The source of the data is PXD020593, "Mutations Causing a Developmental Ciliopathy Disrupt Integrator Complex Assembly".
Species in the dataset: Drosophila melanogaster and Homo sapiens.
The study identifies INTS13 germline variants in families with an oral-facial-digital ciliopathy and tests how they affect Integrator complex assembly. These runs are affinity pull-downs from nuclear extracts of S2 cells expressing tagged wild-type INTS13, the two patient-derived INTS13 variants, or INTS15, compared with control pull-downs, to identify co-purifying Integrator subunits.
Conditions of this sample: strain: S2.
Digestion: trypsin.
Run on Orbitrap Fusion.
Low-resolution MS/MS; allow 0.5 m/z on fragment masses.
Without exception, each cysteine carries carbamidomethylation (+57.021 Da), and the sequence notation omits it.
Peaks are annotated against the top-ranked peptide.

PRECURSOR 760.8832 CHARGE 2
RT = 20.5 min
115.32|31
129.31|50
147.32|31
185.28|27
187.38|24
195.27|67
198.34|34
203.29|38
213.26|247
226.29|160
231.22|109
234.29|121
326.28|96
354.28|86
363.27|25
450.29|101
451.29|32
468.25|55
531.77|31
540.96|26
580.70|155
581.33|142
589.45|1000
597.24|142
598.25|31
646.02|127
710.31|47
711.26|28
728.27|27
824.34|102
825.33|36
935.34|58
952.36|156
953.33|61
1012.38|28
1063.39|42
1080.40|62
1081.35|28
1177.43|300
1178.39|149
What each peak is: {"y(2) +SK": 234.29, "y(3) +E": 363.27, "y(4) +S": 450.29, "y(5) +F": 597.24, "y(6) +I": 710.31, "y(7) +N": 824.34, "y(8) +Q": 952.36, "y(9) +Q": 1080.40, "y(9)^2+": 540.96, "y(10) +P": 1177.43, "y(10)^2+": 589.45, "y(11)^2+ +L": 646.02, "b(2) +ET": 231.22, "y(8)-17": 935.34, "y(9)-17": 1063.39, "y(9)-18^2+": 531.77, "b(2)-18": 213.26, "b(3)-18": 326.28, "y(4) 13C": 451.29, "y(5) 13C": 598.25, "y(6) 13C": 711.26, "y(7) 13C": 825.33, "y(8) 13C": 953.33, "y(9) 13C": 1081.35, "y(10) 13C": 1178.39}
Call: ETLPQQNIFSESK, 0.99
Precursor error: +0.0 ppm; Matched intensity: 77%; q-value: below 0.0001; From protein: Integrator complex subunit 3 (IntS3, Q7PLS8); Species: Drosophila melanogaster